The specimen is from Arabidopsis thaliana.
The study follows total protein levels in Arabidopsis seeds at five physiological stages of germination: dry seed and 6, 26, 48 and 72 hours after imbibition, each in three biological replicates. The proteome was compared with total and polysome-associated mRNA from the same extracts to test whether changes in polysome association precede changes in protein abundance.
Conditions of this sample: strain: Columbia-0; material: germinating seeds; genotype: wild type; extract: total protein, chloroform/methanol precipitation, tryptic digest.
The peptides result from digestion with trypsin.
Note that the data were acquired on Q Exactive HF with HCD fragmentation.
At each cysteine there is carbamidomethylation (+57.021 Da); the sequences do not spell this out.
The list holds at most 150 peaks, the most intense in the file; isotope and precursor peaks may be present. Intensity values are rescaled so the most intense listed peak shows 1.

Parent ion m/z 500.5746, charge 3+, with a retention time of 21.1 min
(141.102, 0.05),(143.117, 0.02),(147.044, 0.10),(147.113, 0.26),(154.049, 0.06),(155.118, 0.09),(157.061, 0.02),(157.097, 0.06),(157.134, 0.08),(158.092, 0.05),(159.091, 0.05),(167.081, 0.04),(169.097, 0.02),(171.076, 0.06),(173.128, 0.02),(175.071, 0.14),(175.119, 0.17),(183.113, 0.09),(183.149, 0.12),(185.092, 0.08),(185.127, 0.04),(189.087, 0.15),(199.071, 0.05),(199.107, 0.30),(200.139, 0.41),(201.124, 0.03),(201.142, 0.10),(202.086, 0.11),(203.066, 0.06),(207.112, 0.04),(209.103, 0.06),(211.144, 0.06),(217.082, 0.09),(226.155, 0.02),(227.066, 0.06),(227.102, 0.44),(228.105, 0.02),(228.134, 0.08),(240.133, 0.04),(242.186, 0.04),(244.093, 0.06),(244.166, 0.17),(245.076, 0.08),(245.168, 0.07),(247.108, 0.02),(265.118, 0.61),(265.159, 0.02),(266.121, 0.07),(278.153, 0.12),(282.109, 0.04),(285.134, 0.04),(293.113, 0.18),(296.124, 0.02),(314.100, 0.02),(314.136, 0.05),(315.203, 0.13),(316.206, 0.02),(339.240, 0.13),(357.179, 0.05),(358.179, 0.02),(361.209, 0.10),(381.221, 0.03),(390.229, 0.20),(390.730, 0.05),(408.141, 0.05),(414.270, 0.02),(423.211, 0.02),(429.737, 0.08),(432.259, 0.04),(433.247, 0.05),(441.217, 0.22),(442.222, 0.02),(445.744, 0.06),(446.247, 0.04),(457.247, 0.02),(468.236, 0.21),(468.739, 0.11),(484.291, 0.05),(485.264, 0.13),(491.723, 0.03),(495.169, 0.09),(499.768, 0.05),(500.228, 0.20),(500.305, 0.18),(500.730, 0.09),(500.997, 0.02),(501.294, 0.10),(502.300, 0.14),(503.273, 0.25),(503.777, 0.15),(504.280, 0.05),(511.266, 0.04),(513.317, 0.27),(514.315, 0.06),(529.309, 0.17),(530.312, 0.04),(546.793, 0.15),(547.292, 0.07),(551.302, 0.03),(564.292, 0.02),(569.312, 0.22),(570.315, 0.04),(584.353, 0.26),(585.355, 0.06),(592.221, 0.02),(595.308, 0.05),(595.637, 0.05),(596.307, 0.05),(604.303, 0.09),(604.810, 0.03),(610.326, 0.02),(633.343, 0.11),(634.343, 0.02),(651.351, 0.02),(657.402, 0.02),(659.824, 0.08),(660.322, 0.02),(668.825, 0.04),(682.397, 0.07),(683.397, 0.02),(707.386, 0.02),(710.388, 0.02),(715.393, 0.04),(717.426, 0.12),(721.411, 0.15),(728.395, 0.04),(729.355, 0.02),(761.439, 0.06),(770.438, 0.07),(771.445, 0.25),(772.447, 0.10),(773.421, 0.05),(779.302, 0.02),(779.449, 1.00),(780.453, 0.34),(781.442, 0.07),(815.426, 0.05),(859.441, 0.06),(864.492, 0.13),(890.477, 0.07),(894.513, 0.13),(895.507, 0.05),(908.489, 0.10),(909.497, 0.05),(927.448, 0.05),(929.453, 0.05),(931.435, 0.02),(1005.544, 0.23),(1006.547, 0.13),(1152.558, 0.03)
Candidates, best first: {"YEDSPEPIKYMK": "near certain, 99%"}
PTMs: none | Matched intensity: 40% | Bond coverage: 11 of 11 | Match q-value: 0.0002 | Order not fixed by the main ion series: none
Interpreted peaks: y1 +K 147.11 | y2 +M 278.15 | y3 +Y 441.22 | y4 +K 569.31 | y5 +I 682.40 | y6 +P 779.45 | y6^2+ 390.23 | y7 +E 908.49 | y8 +P 1005.54 | y8^2+ 503.27 | y9^2+ +S 546.79 | y10^2+ +D 604.30 | y11^2+ +E 668.83 | b2 +YE 293.11 | b3 +D 408.14 | b4 +S 495.17 | b5 +P 592.22 | y4-18 551.30 | y7-18 890.48 | y7-18^2+ 445.74 | y11-18^2+ 659.82 | a2 265.12 | int(SPE-18) 296.12 | int(SPE) 314.14 | int(PIK) 339.24 | int(PIKY) 502.30 | int(PIKYM) 633.34 | int(PEPIKY) 728.40 | a2 isotope 266.12 | y6^2+ isotope 390.73 | y3 isotope 442.22 | y7-18^2+ isotope 446.25 | y8^2+ isotope 503.78 | y8^2+ 2nd isotope 504.28 | y9^2+ isotope 547.29 | y4 isotope 570.32 | y10^2+ isotope 604.81 | int(PIKYM) isotope 634.34 | y11-18^2+ isotope 660.32 | y5 isotope 683.40 | y6 isotope 780.45 | y7 isotope 909.50 | y8 isotope 1006.55